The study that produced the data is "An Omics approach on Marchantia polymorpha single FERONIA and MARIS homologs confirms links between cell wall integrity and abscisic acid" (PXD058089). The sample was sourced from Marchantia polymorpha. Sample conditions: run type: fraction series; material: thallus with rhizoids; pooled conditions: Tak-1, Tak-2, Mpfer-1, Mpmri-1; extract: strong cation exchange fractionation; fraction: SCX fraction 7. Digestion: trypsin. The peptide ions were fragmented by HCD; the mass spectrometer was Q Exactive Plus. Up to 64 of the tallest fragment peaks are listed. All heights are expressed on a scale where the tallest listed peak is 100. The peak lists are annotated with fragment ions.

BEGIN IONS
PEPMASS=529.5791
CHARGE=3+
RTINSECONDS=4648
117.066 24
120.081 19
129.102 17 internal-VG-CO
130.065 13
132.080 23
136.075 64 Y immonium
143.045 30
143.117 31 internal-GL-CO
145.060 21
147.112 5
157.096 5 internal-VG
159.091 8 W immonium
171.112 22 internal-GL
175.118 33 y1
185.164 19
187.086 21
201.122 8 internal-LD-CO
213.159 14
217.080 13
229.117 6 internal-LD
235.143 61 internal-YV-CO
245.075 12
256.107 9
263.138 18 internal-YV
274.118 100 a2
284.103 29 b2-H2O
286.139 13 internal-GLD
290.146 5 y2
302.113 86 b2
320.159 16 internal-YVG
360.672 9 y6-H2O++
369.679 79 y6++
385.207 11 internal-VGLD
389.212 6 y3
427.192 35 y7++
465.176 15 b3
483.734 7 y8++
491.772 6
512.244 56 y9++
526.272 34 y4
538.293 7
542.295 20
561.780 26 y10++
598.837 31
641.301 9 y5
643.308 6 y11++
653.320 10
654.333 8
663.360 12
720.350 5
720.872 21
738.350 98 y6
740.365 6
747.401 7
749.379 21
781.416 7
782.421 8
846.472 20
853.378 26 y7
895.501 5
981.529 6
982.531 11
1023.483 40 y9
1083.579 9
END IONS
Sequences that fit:
1) DWYVGLDPDHVDR [high]
Theoretical neutral mass: 1585.7161 Da | Error: -0.4 ppm | Backbone bonds with an ion: 11 of 12